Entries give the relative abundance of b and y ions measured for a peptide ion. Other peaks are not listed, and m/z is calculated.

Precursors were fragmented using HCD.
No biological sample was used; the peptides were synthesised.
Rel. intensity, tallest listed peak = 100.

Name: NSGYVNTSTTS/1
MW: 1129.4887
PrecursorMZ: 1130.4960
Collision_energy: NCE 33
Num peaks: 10
202.08 82 b2
207.10 10 y2
259.10 100 b3
395.18 5 y4
422.17 86 b4
496.22 2 y5
521.24 26 b5
610.27 3 y6
635.28 5 b6
736.33 8 b7

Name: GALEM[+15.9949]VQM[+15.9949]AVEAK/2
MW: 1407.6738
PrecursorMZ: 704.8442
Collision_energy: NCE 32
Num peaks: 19
129.07 10 b2
147.11 43 y1
218.15 81 y2
242.15 64 b3
347.19 62 y3
371.19 26 b4
446.26 33 y4
517.30 45 y5
518.23 19 b5
519.75 17 y9^2
584.27 12 y10^2
617.30 17 b6
664.33 60 y6
745.35 19 b7
792.39 83 y7
891.46 100 y8
1038.50 64 y9
1062.50 7 b10
1167.54 38 y10

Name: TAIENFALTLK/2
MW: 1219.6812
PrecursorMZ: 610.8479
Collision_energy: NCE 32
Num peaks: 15
147.11 16 y1
173.09 100 b2
260.20 14 y2
286.18 29 b3
361.24 38 y3
415.22 10 b4
474.33 25 y4
524.81 4 y9^2
545.37 30 y5
676.33 4 b6
692.43 44 y6
806.48 84 y7
935.52 91 y8
1048.60 53 y9
1119.64 5 y10

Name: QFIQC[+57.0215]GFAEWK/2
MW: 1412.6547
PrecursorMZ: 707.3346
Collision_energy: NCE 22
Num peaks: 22
147.11 22 y1
276.13 56 b2
333.19 64 y2
389.22 45 b3
462.23 24 y3
513.23 48 y8^2
517.28 16 b4
533.27 35 y4
569.77 31 y9^2
643.31 7 y10^2
677.31 5 b5
680.34 12 y5
734.33 2 b6
737.36 67 y6
881.40 4 b7
897.39 100 y7
952.43 3 b8
1025.45 76 y8
1081.48 11 b9
1138.54 57 y9
1267.56 4 b10
1285.60 4 y10

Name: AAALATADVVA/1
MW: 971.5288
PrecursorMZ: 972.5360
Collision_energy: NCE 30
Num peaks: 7
214.12 72 b3
327.20 100 b4
398.24 76 b5
499.29 36 b6
570.32 18 b7
685.35 91 b8
784.42 16 b9

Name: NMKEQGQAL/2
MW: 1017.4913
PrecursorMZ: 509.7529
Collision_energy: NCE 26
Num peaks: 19
132.10 50 y1
203.14 100 y2
246.09 33 b2
331.20 4 y3
344.66 10 b6^2
374.19 5 b3
388.22 8 y4
408.69 70 b7^2
444.21 50 b8^2
452.73 5 y8^2
503.23 12 b4
516.28 6 y5
631.29 24 b5
645.32 5 y6
688.31 17 b6
773.42 85 y7
816.37 74 b7
887.40 40 b8
904.46 6 y8

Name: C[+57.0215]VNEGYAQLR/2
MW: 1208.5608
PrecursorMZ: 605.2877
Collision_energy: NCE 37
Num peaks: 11
175.12 24 y1
260.11 23 b2
288.20 5 y2
374.15 13 b3
416.26 11 y3
487.30 26 y4
650.36 17 y5
707.38 76 y6
836.43 30 y7
950.47 100 y8
1049.54 3 y9

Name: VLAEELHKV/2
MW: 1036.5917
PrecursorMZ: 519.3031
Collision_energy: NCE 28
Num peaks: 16
213.16 39 b2
246.18 8 y2
284.20 6 b3
377.71 1 y6^2
383.24 11 y3
413.23 17 y7^2
460.76 3 b8^2
469.77 31 y8^2
496.32 6 y4
542.28 2 b5
625.37 9 y5
655.37 1 b6
754.41 17 y6
792.43 3 b7
825.45 100 y7
938.53 16 y8

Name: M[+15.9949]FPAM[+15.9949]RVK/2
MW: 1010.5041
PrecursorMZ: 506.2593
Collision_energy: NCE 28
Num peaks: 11
147.11 8 y1
295.11 20 b2
359.21 35 y6^2
392.16 2 b3
402.28 1 y3
432.74 5 y7^2
549.32 2 y4
620.35 6 y5
717.41 100 y6
864.48 6 y7
865.41 2 b7

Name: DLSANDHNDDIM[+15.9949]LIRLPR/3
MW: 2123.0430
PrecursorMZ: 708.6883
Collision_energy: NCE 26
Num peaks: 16
229.12 37 b2
316.15 17 b3
387.19 6 b4
514.33 74 y8^2
571.84 20 y9^2
629.35 6 y10^2
686.37 40 y11^2
753.32 11 b7
754.90 63 y12^2
812.42 31 y13^2
869.44 60 y14^2
904.96 34 y15^2
948.47 100 y16^2
975.47 6 b17^2
982.39 14 b9
1097.41 26 b10

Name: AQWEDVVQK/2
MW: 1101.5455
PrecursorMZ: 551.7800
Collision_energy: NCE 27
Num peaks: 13
147.11 4 y1
200.10 46 b2
275.17 6 y2
374.24 6 y3
386.18 4 b3
452.23 7 y7^2
473.31 5 y4
515.22 1 b4
516.26 2 y8^2
588.34 12 y5
717.38 21 y6
729.32 2 b6
903.46 100 y7

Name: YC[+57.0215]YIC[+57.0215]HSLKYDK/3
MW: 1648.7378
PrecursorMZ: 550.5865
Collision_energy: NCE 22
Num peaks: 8
147.11 3 y1
324.10 27 b2
487.16 3 b3
525.76 9 y8^2
582.30 15 y9^2
663.83 100 y10^2
743.84 32 y11^2
752.32 8 b11^2

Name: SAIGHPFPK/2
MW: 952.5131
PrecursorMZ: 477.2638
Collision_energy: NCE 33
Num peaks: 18
147.11 14 y1
159.08 30 b2
244.17 100 y2
272.16 3 b3
313.18 13 y5^2
329.18 2 b4
341.69 14 y6^2
391.23 12 y3
398.23 24 y7^2
433.75 10 y8^2
466.24 17 b5
488.29 85 y4
563.29 4 b6
625.35 9 y5
682.37 78 y6
710.36 14 b7
795.45 37 y7
866.49 4 y8

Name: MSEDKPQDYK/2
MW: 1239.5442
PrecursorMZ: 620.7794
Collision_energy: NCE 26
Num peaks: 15
147.11 18 y1
219.08 15 b2
310.18 100 y2
425.20 8 y3
463.15 23 b4
511.74 12 y8^2
555.26 45 y9^2
591.24 11 b5
650.31 47 y5
778.41 20 y6
893.44 21 y7
931.38 90 b8
1022.48 19 y8
1094.45 13 b9
1109.51 23 y9